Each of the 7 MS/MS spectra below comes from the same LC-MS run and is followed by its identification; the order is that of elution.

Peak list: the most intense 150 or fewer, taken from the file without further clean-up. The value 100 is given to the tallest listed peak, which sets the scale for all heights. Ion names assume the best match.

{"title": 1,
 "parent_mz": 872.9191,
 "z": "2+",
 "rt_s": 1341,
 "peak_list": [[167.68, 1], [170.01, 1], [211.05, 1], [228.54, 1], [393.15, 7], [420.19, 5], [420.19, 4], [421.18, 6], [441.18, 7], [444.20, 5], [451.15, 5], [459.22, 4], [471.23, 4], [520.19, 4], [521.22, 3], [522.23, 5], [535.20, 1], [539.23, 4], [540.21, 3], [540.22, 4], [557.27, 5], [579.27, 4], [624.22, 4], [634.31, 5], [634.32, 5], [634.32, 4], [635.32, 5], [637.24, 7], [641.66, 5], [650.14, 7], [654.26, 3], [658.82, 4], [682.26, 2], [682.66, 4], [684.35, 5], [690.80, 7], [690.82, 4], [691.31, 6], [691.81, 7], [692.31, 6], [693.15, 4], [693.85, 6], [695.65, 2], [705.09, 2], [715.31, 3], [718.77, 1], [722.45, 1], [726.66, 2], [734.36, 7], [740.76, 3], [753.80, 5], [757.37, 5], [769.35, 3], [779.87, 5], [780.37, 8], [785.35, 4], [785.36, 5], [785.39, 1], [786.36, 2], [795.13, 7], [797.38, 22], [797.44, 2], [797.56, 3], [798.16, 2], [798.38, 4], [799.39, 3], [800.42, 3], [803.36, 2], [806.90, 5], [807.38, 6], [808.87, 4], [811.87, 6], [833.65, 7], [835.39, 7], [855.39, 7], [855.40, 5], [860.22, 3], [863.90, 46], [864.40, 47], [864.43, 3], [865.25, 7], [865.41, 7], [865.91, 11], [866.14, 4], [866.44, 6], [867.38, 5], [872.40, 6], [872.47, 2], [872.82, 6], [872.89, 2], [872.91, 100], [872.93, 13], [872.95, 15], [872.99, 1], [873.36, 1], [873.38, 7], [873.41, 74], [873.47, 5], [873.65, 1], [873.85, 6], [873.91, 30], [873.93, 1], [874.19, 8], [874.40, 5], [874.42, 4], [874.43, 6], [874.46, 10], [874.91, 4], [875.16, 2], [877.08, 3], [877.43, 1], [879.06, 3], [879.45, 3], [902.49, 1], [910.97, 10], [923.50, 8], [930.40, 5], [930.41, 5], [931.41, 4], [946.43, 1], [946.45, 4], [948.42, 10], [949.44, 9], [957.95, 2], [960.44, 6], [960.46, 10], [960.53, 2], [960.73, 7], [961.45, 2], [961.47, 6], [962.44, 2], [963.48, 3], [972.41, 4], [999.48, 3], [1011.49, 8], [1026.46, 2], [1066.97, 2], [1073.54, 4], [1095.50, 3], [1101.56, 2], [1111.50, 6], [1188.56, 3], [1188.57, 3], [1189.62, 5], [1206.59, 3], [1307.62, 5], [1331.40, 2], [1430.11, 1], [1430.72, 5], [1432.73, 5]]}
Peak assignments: 420.19 (y4); 634.31 (y6 +IT); 797.38 (y7 +Y); 960.46 (y8 +Y); 1073.54 (y9 +I); 1188.57 (y10 +D); 1430.72 (y11 +K[+114.0429]); 779.87 (y12²⁺ +Q); 557.27 (b4); 785.36 (b6 +DI); 948.42 (b7 +Y); 1111.50 (b8 +Y); 539.23 (b4-H2O); 540.22 (b4-NH3); 654.26 (b5-H2O); 930.40 (b7-H2O); 1206.59 (b9-H2O); 1307.62 (b10-H2O); 757.37 (a6); 863.90 (precursor-H2O²⁺)
Peptide candidates:
1) EGQK[+114.0429]DIYYITGESK, probability 99%
Elemental formula: C76H117N19O28; Monoisotopic mass: 1743.8315 Da; Precursor mass error: -4.5 ppm; Bond coverage: 8 of 13; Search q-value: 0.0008; Measured neutral mass: 1743.824 Da

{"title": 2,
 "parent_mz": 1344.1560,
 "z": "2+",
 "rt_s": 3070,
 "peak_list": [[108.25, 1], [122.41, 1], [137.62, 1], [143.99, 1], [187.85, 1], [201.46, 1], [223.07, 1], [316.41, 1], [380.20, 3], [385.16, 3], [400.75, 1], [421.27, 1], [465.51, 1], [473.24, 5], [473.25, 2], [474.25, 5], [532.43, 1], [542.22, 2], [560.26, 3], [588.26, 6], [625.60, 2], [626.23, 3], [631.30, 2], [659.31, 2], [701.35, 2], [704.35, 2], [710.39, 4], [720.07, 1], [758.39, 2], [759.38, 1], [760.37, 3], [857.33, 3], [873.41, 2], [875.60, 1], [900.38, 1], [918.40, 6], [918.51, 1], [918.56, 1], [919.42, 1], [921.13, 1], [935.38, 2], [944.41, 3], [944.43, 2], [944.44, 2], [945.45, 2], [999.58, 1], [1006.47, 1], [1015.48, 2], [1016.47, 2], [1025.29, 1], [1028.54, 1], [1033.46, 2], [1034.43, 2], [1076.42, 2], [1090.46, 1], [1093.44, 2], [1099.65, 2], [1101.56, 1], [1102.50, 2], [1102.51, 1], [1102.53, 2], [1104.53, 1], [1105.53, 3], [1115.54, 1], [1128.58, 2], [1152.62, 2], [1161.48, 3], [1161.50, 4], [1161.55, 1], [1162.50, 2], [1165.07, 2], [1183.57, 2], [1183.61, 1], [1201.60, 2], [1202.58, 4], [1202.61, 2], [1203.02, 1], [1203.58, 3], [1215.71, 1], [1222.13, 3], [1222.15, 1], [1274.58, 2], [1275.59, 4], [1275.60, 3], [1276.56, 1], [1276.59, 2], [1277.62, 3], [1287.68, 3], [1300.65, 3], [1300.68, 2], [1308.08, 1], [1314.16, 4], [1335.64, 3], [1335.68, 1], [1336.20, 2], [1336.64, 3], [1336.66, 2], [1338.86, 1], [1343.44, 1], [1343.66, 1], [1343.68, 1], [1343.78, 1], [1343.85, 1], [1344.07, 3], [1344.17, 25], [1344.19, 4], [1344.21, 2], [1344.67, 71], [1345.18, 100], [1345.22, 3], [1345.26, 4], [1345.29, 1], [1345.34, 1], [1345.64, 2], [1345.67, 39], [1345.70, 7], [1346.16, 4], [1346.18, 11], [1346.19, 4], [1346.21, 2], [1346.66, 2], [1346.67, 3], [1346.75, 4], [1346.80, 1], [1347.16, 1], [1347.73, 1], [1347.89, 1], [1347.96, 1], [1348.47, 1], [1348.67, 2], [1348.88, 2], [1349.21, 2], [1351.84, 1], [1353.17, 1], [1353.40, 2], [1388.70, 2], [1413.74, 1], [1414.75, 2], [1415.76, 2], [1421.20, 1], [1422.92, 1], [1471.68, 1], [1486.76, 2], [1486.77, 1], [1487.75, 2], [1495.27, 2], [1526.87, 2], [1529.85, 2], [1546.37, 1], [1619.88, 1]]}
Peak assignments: 473.24 (y4); 701.35 (y6 +PM); 758.39 (y7 +G); 873.41 (y8 +D); 944.41 (y9 +A); 1102.53 (y11 +SA); 1201.60 (y12 +V); 1300.65 (y13 +V); 1413.74 (y14 +L); 1526.87 (y15 +I); 1165.07 (y24²⁺); 588.26 (b6); 659.31 (b7 +A); 918.40 (b9 +QM); 1033.46 (b10 +D); 1090.46 (b11 +G); 1161.50 (b12 +A); 1274.58 (b13 +I); 1486.76 (b15 +LV); 1183.57 (y12-H2O); 900.38 (b9-H2O); 1016.47 (b10-NH3); 560.26 (a6); 631.30 (a7); 759.38 (y7 13C)
Peptide candidates:
1) NMITGAAQMDGAILVVSAADGPMPQTK, probability 99%
Elemental formula: C113H191N31O38S3; Monoisotopic mass: 2686.3128 Da; Precursor mass error: -5.7 ppm; Bond coverage: 16 of 26; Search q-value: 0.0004; Measured neutral mass: 2686.297 Da

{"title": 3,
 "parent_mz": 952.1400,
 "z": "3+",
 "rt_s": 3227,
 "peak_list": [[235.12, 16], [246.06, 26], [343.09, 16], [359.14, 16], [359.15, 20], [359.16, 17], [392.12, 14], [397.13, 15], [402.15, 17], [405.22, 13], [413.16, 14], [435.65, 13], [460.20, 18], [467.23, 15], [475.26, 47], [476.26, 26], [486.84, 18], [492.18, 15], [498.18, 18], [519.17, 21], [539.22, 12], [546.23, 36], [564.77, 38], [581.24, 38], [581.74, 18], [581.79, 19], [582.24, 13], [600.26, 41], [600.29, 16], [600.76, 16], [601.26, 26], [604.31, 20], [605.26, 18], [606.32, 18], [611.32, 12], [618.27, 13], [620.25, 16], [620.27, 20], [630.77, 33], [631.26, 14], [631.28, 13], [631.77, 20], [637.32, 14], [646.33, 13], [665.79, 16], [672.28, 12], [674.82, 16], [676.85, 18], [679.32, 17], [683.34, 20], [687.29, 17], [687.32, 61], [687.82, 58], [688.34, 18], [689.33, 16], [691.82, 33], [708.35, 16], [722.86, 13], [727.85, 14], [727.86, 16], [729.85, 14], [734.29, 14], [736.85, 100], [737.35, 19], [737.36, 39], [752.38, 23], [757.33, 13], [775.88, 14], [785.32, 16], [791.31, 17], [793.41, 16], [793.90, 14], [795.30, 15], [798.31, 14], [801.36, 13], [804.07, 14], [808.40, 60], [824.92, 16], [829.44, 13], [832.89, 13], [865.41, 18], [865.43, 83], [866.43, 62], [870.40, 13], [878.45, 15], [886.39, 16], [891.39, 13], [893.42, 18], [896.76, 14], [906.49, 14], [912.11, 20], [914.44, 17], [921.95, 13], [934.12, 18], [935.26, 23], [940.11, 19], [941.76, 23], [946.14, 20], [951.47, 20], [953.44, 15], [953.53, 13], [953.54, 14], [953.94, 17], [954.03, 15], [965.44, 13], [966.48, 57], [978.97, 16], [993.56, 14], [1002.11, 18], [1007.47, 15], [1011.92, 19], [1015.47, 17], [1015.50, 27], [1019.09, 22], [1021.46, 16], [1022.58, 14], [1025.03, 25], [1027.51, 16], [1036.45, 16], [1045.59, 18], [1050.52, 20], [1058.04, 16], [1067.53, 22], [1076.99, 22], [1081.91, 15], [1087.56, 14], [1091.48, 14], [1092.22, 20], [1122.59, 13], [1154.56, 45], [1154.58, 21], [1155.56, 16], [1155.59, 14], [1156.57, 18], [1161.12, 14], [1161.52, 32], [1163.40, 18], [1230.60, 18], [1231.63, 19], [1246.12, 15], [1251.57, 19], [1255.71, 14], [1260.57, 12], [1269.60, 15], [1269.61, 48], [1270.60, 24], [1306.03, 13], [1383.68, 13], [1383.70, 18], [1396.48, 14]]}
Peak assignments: 475.26 (y5); 604.31 (y6 +E); 808.40 (y8 +GF); 865.43 (y9 +G); 966.48 (y10 +T); 1067.53 (y11 +T); 1154.56 (y12 +S); 1269.61 (y13 +D); 691.82 (y14²⁺ +I); 246.06 (b2 +NM); 359.15 (b3 +I); 460.20 (b4 +T); 618.27 (b6 +GT); 1161.52 (b12); 581.24 (b12²⁺); 1260.57 (b13 +V); 687.82 (b14²⁺ +L); 736.85 (b15²⁺ +V); 793.41 (b16²⁺ +I); 1050.52 (y11-NH3); 1251.57 (y13-H2O); 600.26 (b6-H2O); 886.39 (b9-H2O); 1270.60 (y13 13C)
Peptide candidates:
1) NMITGTSQADAAVLVIDSTTGGFEAGISK, probability 99%
Elemental formula: C121H200N32O45S; Monoisotopic mass: 2853.4066 Da; Precursor mass error: -3.0 ppm; Bond coverage: 16 of 28; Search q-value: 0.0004; Measured neutral mass: 2853.398 Da

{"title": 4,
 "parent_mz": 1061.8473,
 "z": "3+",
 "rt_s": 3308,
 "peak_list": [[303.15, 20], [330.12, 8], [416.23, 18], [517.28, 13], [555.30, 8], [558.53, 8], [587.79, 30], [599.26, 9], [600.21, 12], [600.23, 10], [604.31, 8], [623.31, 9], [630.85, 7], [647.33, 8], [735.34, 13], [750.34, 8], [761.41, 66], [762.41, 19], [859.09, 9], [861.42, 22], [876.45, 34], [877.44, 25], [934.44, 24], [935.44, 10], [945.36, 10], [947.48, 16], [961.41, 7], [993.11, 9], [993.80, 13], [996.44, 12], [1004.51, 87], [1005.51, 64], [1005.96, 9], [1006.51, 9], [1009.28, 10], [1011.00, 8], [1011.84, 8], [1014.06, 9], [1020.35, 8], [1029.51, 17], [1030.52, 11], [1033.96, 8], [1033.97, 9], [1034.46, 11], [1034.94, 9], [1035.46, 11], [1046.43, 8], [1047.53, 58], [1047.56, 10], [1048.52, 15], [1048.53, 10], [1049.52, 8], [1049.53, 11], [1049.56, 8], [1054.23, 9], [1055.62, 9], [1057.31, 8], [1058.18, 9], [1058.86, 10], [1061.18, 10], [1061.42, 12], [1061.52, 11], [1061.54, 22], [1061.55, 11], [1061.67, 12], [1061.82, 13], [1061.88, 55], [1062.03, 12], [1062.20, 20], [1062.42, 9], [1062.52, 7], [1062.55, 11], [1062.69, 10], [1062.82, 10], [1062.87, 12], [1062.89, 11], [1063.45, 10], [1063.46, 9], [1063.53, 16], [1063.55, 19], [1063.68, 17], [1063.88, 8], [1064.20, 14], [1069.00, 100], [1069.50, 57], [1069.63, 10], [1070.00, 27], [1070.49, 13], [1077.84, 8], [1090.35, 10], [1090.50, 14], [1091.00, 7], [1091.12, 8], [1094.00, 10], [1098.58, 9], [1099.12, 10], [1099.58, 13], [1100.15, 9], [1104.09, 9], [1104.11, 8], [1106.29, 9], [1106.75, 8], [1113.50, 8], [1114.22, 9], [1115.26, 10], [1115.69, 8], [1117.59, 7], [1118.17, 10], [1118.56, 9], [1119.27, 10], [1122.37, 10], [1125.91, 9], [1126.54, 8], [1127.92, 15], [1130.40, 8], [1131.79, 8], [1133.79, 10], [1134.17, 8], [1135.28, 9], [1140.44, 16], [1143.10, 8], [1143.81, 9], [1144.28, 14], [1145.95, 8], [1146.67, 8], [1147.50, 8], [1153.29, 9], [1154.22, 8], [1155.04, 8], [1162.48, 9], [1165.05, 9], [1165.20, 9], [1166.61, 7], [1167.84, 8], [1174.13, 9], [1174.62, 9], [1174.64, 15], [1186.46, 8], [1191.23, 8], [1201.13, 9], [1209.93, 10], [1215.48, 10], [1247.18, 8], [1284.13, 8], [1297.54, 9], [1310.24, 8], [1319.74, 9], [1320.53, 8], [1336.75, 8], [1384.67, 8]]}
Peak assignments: 303.15 (y2 +QR); 416.23 (y3 +L); 517.28 (y4 +T); 761.41 (y6 +PF); 876.45 (y7 +D); 947.48 (y8 +A); 1004.51 (y9 +G); 1117.59 (y10 +L); 1174.64 (y11 +G); 587.79 (y11²⁺); 1069.00 (y20²⁺); 1047.53 (b10); 1033.97 (b20²⁺); 1090.50 (b21²⁺ +L); 1384.67 (b27²⁺); 1099.58 (y10-H2O); 1029.51 (b10-H2O); 1126.54 (b11-H2O); 934.44 (b9 or y17²⁺); 762.41 (y6 13C); 877.44 (y7 13C); 1030.52 (b10-H2O 13C)
Peptide candidates:
1) SVPSYLTGELPGDYGWDTAGLGADPFTLQR, probability 90%
Elemental formula: C144H211N35O47; Monoisotopic mass: 3182.5197 Da; Precursor mass error: +0.1 ppm; Bond coverage: 10 of 29; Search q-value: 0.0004; Measured neutral mass: 3182.520 Da

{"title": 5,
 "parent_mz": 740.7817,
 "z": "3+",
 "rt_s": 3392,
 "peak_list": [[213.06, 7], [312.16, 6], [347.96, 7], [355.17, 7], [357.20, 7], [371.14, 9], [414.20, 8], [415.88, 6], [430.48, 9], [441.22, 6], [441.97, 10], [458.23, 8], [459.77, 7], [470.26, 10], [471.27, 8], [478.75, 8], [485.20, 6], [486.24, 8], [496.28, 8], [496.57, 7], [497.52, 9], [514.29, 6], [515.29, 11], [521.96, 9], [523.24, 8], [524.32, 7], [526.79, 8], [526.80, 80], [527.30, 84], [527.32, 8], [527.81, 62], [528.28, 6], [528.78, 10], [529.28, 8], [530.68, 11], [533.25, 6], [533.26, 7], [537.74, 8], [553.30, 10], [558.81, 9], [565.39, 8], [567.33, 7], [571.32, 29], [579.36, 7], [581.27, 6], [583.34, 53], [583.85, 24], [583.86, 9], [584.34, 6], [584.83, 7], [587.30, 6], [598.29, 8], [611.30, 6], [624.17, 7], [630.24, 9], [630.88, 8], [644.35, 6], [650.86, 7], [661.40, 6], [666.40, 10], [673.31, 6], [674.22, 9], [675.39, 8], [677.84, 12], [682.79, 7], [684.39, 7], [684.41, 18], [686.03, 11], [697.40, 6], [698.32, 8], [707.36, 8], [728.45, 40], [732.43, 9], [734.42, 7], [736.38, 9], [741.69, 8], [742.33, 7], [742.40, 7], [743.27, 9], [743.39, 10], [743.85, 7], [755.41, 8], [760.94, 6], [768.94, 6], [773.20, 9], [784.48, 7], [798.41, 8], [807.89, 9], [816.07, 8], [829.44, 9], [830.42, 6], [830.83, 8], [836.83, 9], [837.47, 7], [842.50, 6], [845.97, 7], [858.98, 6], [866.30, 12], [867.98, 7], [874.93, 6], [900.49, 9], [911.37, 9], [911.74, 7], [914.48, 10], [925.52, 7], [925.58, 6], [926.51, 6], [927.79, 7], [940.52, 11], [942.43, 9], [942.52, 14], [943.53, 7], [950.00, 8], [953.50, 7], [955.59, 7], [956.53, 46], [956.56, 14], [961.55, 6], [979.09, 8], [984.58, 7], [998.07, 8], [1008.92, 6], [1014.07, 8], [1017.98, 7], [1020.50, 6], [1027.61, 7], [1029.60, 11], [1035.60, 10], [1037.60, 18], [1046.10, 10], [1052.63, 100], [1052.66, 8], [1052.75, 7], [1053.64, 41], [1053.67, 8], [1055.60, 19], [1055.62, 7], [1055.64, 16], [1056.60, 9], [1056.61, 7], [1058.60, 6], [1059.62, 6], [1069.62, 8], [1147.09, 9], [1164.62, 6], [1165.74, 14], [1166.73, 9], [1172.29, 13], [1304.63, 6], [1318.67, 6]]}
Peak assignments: 728.45 (y6); 955.59 (y8 +NI); 1052.63 (y9 +P); 527.30 (y9²⁺); 1165.74 (y10 +L); 661.40 (y12²⁺ +GV); 768.94 (y15²⁺ +ASG); 925.52 (y18²⁺ +VTI); 371.14 (b4); 470.26 (b5 +V); 571.32 (b6 +T); 684.41 (b7 +I); 755.41 (b8 +A); 842.50 (b9 +S); 956.53 (b11 +GG); 1055.60 (b12 +V); 1035.60 (y9-NH3); 553.30 (b6-H2O); 666.40 (b7-H2O); 583.34 (y10²⁺ or y5-NH3); 1037.60 (b21²⁺ or b12-H2O); 1166.73 (y10 13C)
Peptide candidates:
1) LLSGVTIASGGVLPNIQQVLLK, probability 99%
Elemental formula: C101H178N26O29; Monoisotopic mass: 2219.3253 Da; Precursor mass error: -0.9 ppm; Bond coverage: 12 of 21; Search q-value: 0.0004; Measured neutral mass: 2219.323 Da

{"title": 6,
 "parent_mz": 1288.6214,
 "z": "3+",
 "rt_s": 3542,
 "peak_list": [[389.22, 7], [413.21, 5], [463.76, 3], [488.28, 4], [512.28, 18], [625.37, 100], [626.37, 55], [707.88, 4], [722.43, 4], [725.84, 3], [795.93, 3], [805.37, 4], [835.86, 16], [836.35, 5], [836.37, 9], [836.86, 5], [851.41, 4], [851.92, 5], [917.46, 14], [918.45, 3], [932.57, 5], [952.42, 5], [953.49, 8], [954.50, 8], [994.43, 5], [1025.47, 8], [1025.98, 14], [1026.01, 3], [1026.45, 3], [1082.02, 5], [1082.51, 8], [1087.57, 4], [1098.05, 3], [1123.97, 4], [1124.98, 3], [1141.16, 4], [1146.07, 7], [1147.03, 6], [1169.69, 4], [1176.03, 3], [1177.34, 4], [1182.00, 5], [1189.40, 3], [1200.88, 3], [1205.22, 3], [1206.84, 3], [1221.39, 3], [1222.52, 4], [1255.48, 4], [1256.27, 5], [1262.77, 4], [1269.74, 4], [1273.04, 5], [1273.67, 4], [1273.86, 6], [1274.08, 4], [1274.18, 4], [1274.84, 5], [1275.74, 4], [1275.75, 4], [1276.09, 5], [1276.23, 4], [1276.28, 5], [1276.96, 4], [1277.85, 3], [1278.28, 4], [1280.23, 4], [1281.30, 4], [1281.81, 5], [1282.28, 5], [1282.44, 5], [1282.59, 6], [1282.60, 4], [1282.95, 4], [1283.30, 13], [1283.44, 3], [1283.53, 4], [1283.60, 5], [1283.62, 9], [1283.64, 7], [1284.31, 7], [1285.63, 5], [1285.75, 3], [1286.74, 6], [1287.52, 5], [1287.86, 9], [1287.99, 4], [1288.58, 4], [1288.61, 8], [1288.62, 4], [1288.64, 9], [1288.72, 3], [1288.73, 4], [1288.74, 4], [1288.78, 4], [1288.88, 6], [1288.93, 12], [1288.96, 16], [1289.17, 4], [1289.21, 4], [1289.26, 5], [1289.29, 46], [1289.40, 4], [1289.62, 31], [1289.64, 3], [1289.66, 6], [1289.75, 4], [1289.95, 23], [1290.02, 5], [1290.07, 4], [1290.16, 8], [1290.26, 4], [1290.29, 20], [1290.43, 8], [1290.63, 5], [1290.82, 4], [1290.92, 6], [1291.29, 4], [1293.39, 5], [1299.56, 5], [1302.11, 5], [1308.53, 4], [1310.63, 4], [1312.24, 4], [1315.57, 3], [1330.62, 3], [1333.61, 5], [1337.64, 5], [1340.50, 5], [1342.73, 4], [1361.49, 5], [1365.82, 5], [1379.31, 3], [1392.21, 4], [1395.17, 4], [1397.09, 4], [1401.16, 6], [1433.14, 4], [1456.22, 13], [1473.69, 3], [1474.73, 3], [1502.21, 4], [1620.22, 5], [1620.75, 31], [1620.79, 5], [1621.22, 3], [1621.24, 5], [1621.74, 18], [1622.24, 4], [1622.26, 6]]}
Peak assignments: 389.22 (y3 +LEK); 488.28 (y4 +V); 805.37 (y7 +SDD); 952.42 (y8 +M[+15.9949]); 835.86 (y14²⁺); 512.28 (b5); 625.37 (b6 +L); 722.43 (b7 +P); 932.57 (b9 +PI)
Peptide candidates:
1) ALVDLLPPIDVIENDPYNSDPYDTELM[+15.9949]SDDVLEK, probability 90%
Elemental formula: C170H263N37O63S; Monoisotopic mass: 3862.8234 Da; Precursor mass error: +4.9 ppm; Bond coverage: 9 of 33; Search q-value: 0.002; Measured neutral mass: 3862.842 Da

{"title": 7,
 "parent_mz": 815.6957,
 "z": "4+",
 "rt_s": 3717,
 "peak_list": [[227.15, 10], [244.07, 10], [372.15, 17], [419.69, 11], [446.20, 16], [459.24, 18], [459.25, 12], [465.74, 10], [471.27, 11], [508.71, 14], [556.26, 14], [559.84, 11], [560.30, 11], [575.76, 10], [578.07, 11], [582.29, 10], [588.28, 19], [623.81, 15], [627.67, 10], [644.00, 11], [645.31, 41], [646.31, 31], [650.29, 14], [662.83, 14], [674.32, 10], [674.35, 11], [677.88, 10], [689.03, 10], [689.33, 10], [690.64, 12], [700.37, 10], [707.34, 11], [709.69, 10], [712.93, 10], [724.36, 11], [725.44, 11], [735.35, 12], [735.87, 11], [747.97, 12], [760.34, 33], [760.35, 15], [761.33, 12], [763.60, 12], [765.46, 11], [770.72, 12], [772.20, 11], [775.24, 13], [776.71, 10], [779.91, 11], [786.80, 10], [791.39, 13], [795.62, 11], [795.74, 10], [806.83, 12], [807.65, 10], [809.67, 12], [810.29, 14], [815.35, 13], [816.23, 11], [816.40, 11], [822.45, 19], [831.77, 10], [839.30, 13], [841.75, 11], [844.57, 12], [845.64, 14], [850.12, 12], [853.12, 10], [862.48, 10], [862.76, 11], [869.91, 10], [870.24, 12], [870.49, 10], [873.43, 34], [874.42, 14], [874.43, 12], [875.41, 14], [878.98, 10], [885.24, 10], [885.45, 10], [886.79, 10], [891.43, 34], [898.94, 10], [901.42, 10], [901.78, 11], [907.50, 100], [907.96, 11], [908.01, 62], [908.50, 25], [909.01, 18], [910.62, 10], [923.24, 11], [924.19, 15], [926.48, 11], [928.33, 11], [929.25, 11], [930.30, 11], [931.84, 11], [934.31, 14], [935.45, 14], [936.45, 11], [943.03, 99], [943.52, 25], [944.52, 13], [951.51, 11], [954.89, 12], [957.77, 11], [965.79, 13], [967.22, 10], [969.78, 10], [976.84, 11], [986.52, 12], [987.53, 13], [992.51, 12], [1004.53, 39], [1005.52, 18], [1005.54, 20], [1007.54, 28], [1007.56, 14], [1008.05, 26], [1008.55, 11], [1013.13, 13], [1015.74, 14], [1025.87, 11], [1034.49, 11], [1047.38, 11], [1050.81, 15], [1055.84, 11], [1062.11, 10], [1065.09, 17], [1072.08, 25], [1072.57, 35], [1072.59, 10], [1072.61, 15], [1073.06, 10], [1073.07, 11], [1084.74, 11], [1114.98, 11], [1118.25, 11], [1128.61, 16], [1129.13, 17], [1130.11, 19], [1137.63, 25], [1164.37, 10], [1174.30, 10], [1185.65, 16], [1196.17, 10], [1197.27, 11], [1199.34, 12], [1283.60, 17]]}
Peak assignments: 459.24 (y4); 588.28 (y5 +E); 645.31 (y6 +G); 760.34 (y7 +D); 873.43 (y8 +I); 986.52 (y9 +I); 822.45 (y15²⁺); 878.98 (y16²⁺ +I); 907.50 (y17²⁺ +G); 943.03 (y18²⁺ +A); 1072.57 (y20²⁺ +EE); 735.35 (b6); 891.43 (b8 +GV); 1004.53 (b9 +L); 844.57 (b16²⁺); 1137.63 (b21²⁺); 987.53 (b9-NH3); 1007.54 (y19²⁺ or b19²⁺); 1128.61 (y21²⁺ or b21-H2O²⁺); 1005.52 (b9 13C)
Peptide candidates:
1) QISKDYGVLIEEAGIALRGLFIIDGEGNIR, probability 99%
Elemental formula: C146H239N39O45; Monoisotopic mass: 3258.7612 Da; Precursor mass error: -2.3 ppm; Bond coverage: 15 of 29; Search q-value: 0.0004; Measured neutral mass: 3258.754 Da

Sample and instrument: Taxon: Euglena gracilis. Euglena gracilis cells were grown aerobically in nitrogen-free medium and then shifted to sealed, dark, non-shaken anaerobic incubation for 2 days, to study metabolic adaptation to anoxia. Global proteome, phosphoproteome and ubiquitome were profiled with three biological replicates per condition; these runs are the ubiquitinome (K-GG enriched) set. Experimental condition: strain: NIES-48; material: cells; treatment: aerobic; medium: nitrogen-free modified Cramer-Myers medium pH 3.5; extract: K-epsilon-GG ubiquitin remnant peptide enrichment; method: timsTOF HT, 60 min gradient, DDA. For digestion, trypsin was used. Fragments were measured at unit resolution, so match them within 0.5 m/z.